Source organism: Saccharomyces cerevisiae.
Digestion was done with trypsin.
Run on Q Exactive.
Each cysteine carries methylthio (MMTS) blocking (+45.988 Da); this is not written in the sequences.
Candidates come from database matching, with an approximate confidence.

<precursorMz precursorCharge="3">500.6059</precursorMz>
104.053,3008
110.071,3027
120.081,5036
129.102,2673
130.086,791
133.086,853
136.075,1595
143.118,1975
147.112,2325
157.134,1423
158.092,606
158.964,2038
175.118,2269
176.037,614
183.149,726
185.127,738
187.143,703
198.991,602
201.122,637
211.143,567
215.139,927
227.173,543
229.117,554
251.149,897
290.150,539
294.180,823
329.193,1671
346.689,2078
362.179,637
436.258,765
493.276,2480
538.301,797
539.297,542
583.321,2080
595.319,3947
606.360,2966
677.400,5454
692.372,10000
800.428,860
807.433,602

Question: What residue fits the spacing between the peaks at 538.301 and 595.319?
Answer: The gap amounts to 57.018; the matching residue is glycine (G) at residue mass 57.021.

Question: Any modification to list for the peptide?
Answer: The answer is no.

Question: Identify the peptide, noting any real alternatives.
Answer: HLELLAMPGSLYR (very strong)

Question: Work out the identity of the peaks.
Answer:
imm M	104.053
imm H	110.071
imm Y	136.075
internal-LA-CO	157.134
y1-NH3	158.092
y1	175.118
internal-LA	185.127
internal-SL	201.122
internal-LL	227.173
b2	251.149
y6++	346.689
b3-H2O	362.179
b4	493.276
y4	538.301
y5	595.319
b5	606.360
b6	677.400
y6	692.372

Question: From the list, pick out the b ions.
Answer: b2, b4, b5 and b6.

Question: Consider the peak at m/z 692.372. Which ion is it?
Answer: Peak m/z 692.372 -> y6: the last 6 residues (PGSLYR), charge 1+.

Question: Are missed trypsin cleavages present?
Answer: There are none.

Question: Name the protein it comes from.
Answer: Iron-sulfur clusters transporter ATM1, mitochondrial (ATM1, P40416), residues 656 to 668.